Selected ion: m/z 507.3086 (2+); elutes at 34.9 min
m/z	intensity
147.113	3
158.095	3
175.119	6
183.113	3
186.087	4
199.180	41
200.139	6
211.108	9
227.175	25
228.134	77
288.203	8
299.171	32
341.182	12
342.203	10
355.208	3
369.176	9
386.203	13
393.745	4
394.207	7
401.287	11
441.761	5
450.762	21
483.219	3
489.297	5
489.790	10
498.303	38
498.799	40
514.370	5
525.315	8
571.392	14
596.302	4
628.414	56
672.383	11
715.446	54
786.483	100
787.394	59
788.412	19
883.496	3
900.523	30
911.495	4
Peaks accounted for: 175.119 = y1, 288.203 = y2, 401.287 = y3, 514.370 = y4, 571.392 = y5, 628.414 = y6, 715.446 = y7, 786.483 = y8, 393.745 = y8^2+, 900.523 = y9, 450.762 = y9^2+, 228.134 = b2, 299.171 = b3, 386.203 = b4, 883.496 = y9-NH3, 441.761 = y9-H2O^2+, 211.108 = b2-NH3, 369.176 = b4-NH3, 483.219 = b6-NH3, 596.302 = b7-NH3, 200.139 = a2, 498.303 = parent-H2O^2+, 498.799 = parent-NH3^2+, 186.087 = NA internal, 199.180 = LI-CO internal, 227.175 = LI internal
Plausible peptides:
1) INASGGLILR - 0.99
Formula: C44H80N14O13; Theoretical neutral mass: 1012.6029 Da; Precursor error: -0.3 ppm; Bond coverage: 9 of 9; Precursor neutral mass: 1012.603 Da; Order not shown by the fragments: none

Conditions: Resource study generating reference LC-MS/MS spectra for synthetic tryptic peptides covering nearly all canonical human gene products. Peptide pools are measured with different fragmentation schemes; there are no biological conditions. The sample: run type: standard. For these spectra the fragmentation method was HCD. These are synthetic peptides, not a digest.